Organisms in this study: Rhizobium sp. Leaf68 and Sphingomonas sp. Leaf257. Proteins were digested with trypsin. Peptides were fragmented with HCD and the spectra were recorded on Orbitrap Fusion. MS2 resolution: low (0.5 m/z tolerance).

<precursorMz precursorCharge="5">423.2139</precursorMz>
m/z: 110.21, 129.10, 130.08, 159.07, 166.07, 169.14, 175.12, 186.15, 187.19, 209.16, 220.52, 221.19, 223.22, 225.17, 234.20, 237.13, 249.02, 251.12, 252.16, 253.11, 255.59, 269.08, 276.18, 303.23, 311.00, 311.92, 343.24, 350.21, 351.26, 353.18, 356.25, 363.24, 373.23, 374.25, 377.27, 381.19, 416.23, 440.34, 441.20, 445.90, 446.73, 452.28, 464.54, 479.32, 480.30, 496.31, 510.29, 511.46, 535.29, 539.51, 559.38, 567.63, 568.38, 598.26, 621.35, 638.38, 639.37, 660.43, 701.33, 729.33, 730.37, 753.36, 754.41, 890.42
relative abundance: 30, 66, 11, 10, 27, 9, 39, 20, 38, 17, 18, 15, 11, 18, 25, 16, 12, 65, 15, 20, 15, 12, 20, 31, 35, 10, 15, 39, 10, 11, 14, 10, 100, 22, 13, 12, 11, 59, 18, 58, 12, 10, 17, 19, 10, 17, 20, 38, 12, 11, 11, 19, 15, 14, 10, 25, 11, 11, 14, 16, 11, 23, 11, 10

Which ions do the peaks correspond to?
110.21 imm(H)
175.12 y(1)
187.19 y(3)++
223.22 a(2)
251.12 b(2)
276.18 y(2)
350.21 b(3)
351.26 b(3) isotope
356.25 y(3)-NH3
373.23 y(3)
374.25 y(3) isotope
377.27 y(6)++
445.90 y(7)++
479.32 b(4)
510.29 y(4)
511.46 y(8)++
621.35 y(5)-NH3 or y(16)+++
638.38 y(5)
639.37 y(5) isotope
660.43 y(11)++
753.36 y(6)
754.41 y(6) isotope
890.42 y(7)

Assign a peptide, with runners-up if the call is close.
IHVEQDAGKLMHDQHPTR [99%]